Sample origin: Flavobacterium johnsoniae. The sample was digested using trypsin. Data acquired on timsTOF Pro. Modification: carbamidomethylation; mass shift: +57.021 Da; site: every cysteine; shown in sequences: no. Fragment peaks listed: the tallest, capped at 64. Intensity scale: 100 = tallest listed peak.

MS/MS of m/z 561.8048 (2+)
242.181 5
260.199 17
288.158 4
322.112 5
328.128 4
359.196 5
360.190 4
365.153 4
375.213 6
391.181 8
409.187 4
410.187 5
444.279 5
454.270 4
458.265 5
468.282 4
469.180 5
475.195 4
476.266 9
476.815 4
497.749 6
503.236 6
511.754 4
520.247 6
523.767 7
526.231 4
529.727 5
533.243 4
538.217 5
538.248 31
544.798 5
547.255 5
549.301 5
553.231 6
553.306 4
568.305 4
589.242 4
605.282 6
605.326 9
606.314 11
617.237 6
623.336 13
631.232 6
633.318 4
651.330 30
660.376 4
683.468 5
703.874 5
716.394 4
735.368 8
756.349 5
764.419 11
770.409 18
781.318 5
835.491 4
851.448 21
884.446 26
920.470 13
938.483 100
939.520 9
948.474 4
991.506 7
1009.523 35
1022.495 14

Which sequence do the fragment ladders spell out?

With a charge of 2+, the precursor at m/z 561.8048 amounts to 1121.595 Da as a neutral molecule.

We read the y series from the C-terminus, starting from water plus a proton (19.018):
y(n) 391.181: +372.163 = a gap consistent with W + W
y(n) 538.248: +147.067 = F
y(n) 651.330: +113.082 = L/I
y(n) 764.419: +113.089 = L/I
y(n) 851.448: +87.029 = S
y(n) 938.483: +87.035 = S
y(n) 1009.523: +71.040 = A
Interval from the last y ion to the full peptide (MH+): 113.08 = L/I

These singly charged ions give only part of the sequence: LASSLLF<372.163>. I and L are not distinguished.

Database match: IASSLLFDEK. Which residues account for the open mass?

- DEK: calculated 372.164, observed 372.163
Its calculated mass is 1121.597 Da, and the precursor gives 1121.595.

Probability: 99%
Fragment assignments:
391.181	y_3 +DEK
538.248	y_4 +F
651.330	y_5 +L
764.419	y_6 +L
851.448	y_7 +S
938.483	y_8 +S
1009.523	y_9 +A
359.196	b_4
520.247	y_4-H2O
633.318	y_5-H2O
920.470	y_8-H2O
991.506	y_9-H2O
454.270	b_5-H2O